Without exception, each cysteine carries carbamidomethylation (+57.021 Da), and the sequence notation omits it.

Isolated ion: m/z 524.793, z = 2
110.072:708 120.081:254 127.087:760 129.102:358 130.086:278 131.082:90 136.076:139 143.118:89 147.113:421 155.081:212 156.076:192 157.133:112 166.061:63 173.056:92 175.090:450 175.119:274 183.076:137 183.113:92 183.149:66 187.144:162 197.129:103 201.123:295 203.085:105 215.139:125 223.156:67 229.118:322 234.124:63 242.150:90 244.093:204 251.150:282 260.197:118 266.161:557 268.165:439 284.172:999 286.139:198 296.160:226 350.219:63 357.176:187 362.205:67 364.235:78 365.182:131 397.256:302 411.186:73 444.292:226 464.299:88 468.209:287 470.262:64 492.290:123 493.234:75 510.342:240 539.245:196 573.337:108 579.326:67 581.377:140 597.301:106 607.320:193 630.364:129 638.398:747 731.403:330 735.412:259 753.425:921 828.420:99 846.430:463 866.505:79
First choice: [Gln->pyro-Glu]-QAIDGALLHK
Probability correct: 99%
Mods: cyclisation to pyroglutamate on the N-terminus
Molecular formula: C47H77N13O14
Bonds covered: 8 of 9
Source protein: Glutathione peroxidase (SFRICE_010899, A0A2H1VS44)
Residues whose order the peaks leave open: Q1-A2
Fragment assignments:
110.072 708 imm(H)
120.081 254 ?
127.087 760 ?
129.102 358 y1-18
130.086 278 y1-17
131.082 90 ?
136.076 139 ?
143.118 89 ?
147.113 421 y1
155.081 212 a2
156.076 192 ?
157.133 112 ?
166.061 63 ?
173.056 92 int DG
175.090 450 ?
175.119 274 ?
183.076 137 b2
183.113 92 ?
183.149 66 ?
187.144 162 ?
197.129 103 ?
201.123 295 int ID-28
203.085 105 ?
215.139 125 ?
223.156 67 int LH-28
229.118 322 int ID
234.124 63 ?
242.150 90 int GAL
244.093 204 int DGA
251.150 282 int LH
260.197 118 ?
266.161 557 y2-18
268.165 439 a3
284.172 999 y2
286.139 198 int IDG
296.160 226 b3
350.219 63 ?
357.176 187 int AIDG
362.205 67 ?
364.235 78 int LLH
365.182 131 ?
397.256 302 y3
411.186 73 b4
444.292 226 ?
464.299 88 ?
468.209 287 b5
470.262 64 ?
492.290 123 ?
493.234 75 ?
510.342 240 y4
539.245 196 b6
573.337 108 ?
579.326 67 ?
581.377 140 y5
597.301 106 ?
607.320 193 ?
630.364 129 ?
638.398 747 y6
731.403 330 ?
735.412 259 y7-18
753.425 921 y7
828.420 99 ?
846.430 463 ?
866.505 79 y8

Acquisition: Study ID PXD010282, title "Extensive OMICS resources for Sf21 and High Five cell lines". The study's record names Spodoptera frugiperda and Trichoplusia ni. Sample details: strain: Sf21; material: cells; extract: tryptic peptides, high pH reversed-phase prefractionated; method: MaxQuant Andromeda peak list, HCD FTMS. Digestion: trypsin. Fragment peaks have been charge-reduced to 1+ wherever their charge could be determined.